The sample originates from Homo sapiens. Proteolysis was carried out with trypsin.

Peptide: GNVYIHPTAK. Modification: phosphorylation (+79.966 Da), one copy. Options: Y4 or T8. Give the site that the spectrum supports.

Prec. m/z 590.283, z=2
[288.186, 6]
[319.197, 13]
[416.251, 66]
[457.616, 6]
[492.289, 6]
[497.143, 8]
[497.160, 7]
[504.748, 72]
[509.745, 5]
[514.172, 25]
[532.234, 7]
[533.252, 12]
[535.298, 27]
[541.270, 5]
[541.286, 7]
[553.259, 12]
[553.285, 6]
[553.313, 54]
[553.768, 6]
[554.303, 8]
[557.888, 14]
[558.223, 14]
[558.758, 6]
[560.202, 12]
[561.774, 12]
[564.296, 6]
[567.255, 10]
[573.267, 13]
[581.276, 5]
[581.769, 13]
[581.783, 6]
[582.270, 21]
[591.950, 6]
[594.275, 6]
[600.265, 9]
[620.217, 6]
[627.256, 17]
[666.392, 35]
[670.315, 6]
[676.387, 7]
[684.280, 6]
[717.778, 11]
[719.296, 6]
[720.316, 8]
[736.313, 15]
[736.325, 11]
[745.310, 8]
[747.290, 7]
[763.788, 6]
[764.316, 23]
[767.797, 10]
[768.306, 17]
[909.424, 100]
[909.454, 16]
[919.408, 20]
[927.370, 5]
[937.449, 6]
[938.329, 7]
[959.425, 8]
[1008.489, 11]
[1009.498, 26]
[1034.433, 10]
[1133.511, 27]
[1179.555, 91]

Evidence: y4 at 416.251, y5 at 553.313 and y6 at 666.392. Fits Y4. Does not fit T8. The modification is assigned to Y4: GNVY[+79.9663]IHPTAK.

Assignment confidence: high
Assignments: 319.20 is y3; 416.25 is y4; 497.14 is b4-NH3; 504.75 is y8(2+); 514.17 is b4; 535.30 is y5-H2O; 541.29 is parent-H3PO4(2+); 553.26 is y9-NH3(2+); 553.31 is y5; 561.77 is y9(2+); 581.28 is parent-H2O(2+); 581.77 is parent-NH3(2+); 581.78 is parent-H2O(2+) iso1; 627.26 is b5; 666.39 is y6; 747.29 is b6-NH3; 764.32 is b6; 909.42 is y7; 1008.49 is y8; 1179.56 is parent